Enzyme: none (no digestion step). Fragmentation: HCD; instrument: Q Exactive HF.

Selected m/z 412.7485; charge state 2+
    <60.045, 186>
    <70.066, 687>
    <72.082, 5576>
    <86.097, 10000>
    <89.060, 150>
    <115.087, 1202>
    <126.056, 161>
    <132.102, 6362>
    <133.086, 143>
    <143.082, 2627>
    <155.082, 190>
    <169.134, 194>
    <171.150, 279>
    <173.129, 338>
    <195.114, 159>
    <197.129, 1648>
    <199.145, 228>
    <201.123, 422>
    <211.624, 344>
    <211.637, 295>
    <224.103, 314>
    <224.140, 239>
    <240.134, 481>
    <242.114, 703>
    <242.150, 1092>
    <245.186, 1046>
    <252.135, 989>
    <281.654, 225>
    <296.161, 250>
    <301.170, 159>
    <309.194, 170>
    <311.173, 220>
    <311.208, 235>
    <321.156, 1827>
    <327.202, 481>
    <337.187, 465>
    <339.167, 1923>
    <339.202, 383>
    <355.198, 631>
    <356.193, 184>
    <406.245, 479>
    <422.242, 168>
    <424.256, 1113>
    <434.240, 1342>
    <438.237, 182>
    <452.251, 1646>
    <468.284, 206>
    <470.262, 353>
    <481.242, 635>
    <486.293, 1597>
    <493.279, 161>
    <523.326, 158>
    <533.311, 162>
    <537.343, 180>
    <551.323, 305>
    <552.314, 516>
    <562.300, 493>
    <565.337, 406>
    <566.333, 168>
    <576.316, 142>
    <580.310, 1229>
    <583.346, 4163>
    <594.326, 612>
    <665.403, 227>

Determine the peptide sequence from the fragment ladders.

With a charge of 2+, the precursor at m/z 412.7485 amounts to 823.482 Da as a neutral molecule.

y ions in order from the C-terminus, measured from water plus a proton (19.018):
y1 132.102: +113.084 = L/I
y2 245.186: +113.084 = L/I
y ion 486.293: +241.107 = an unresolved gap
y ion 583.346: +97.053 = P
Going from the last y ion to the whole peptide (MH+): 241.14 = a gap that fits L/I + Q (order open)

Stepping through the b ions from the N-terminus, beginning from a proton (1.007):
b2 143.082: +142.075 = maybe A + A
b3 242.150: +99.068 = V
b4 339.202: +97.052 = P
b6 493.279: +154.077 = a gap that fits G + P (order open)
b7 580.310: +87.031 = S
Remaining mass between the last b ion and MH+ - H2O: 226.17 = maybe L/I + L/I

Result: (142.075 Da)VP(154.077 Da)SLL, incomplete where a mass is shown. L stands for leucine or isoleucine, which have the same mass.

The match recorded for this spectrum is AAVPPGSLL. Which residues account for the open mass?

142.075 = AA (calculated 142.074)
154.077 = PG (calculated 154.074)
Its calculated mass is 823.480 Da, and the precursor gives 823.482.

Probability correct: 98%
Annotation: immonium S = 60.05, immonium P = 70.07, immonium V = 72.08, immonium L/I = 86.10, a2 = 115.09, y1 = 132.10, b2 = 143.08, internal-PG = 155.08, internal-VP-CO = 169.13, internal-SL-CO = 173.13, internal-PP = 195.11, internal-VP = 197.13, internal-SL = 201.12, internal-PGS-H2O = 224.10, b3-H2O = 224.14, internal-PGS = 242.11, b3 = 242.15, y2 = 245.19, internal-PPG = 252.14, a4 = 311.21, internal-PPGS = 339.17, b4 = 339.20, internal-PGSL = 355.20, internal-PPGSL = 452.25, y5-H2O = 468.28, y5 = 486.29, b6 = 493.28, a7 = 552.31, b7-H2O = 562.30, y6-H2O = 565.34, b7 = 580.31, y6 = 583.35